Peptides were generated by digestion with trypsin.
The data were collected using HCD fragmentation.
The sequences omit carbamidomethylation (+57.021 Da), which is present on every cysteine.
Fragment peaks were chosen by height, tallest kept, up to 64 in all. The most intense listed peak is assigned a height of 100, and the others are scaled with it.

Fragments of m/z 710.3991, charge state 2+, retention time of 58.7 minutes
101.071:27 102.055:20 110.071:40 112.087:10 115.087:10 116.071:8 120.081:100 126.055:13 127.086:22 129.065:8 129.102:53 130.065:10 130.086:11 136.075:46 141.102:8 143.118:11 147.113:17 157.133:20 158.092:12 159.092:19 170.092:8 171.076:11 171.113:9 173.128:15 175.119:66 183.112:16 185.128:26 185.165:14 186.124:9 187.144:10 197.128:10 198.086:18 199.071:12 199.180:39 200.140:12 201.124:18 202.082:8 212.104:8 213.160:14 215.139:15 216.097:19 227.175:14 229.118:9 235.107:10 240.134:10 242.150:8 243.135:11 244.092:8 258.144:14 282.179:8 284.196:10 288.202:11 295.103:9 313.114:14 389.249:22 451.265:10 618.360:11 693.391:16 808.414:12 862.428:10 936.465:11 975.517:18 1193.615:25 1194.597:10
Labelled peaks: {"y1": 175.119, "y2": 288.202, "y3": 451.265, "y5": 693.391, "y6": 808.414, "y10": 1193.615, "b2": 227.175, "y1-NH3": 158.092, "a2": 199.180, "int. LSG-H2O": 240.134, "int. LSG": 258.144, "immonium Q": 101.071, "immonium E": 102.055, "immonium R-NH3": 112.087, "immonium Y": 136.075}
Best hit: ILSGLQDIEYLR (high)
Modified residues: none; Chemical formula: C64H106N16O20; Precursor error: +4.7 ppm; Cleavages seen: 6 of 11; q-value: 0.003